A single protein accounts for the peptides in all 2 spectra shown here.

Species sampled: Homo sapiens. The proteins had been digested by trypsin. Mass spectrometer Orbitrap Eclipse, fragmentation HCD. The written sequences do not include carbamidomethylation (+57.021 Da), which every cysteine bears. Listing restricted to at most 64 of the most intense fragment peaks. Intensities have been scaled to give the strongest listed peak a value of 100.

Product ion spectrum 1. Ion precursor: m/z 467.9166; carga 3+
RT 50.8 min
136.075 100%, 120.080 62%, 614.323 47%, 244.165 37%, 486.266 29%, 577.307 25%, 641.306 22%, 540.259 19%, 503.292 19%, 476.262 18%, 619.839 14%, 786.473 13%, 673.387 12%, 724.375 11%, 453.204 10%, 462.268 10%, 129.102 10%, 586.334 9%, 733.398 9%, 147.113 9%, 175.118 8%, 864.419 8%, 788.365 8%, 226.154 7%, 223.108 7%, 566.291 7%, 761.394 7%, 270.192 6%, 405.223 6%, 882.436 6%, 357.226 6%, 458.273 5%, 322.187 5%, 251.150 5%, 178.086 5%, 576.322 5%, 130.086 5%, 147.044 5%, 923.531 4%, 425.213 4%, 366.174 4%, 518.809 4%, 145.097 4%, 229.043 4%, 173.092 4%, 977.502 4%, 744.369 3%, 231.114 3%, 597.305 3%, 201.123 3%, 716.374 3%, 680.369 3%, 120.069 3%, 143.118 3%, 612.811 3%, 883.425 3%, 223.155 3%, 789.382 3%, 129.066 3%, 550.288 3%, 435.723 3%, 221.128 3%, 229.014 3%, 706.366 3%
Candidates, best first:
1. YSDLHISQTLPK, probability 0.99
Assigned peaks:
129.102: y(1)-H2O
130.086: y(1)-NH3
136.075: imm Y
147.113: y(1)
223.108: a(2)
226.154: y(2)-H2O
244.165: y(2)
366.174: int(DLH)
462.268: y(8)(2+)
518.809: y(9)(2+)
576.322: y(10)(2+)
619.839: y(11)(2+)
673.387: y(6)
786.473: y(7)
923.531: y(8)
Another precursor seems to contribute: RISEQFTAM[Oxidation]FR, charge 3, m/z 467.90; its peaks: y(1) 175.118, b(2) 270.192, y(2) 322.187, b(3) 357.226, b(4) 486.266, y(4) 540.259, b(5) 614.323, y(5) 641.306, b(6) 761.394

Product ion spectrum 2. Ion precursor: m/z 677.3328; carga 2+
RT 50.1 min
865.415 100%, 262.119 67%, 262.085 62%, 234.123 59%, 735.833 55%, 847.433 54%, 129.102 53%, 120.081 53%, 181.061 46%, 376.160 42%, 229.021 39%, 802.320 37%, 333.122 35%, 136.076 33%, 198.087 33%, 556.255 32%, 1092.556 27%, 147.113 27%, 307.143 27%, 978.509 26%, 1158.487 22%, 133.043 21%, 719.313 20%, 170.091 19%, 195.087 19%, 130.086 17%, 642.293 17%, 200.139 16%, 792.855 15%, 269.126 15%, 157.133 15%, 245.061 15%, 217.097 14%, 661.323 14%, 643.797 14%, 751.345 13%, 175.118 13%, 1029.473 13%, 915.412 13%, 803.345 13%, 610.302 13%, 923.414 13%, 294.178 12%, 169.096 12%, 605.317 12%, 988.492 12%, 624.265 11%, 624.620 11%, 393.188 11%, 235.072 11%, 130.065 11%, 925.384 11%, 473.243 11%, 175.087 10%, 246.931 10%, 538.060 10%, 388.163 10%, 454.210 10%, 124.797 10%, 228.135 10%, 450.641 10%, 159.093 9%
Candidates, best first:
1. NFNLPASHYYK, probability 0.99
Assigned peaks:
120.081: imm F
129.102: y(1)-H2O
130.086: y(1)-NH3
136.076: imm Y
147.113: y(1)
234.123: a(2)
262.119: b(2)
376.160: b(3)
388.163: int(SHY)
393.188: int(PASH)
473.243: y(3)
556.255: int(PASHY)
610.302: y(4)
719.313: int(PASHYY)
751.345: y(6)-NH3
865.415: y(7)
978.509: y(8)
1092.556: y(9)

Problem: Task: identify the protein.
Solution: Kinase suppressor of Ras 2 (KSR2, Q6VAB6).

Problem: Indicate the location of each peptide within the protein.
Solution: YSDLHISQTLPK (489-500), NFNLPASHYYK (558-568).

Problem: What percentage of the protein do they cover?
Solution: They cover 23 of 950 residues (2%).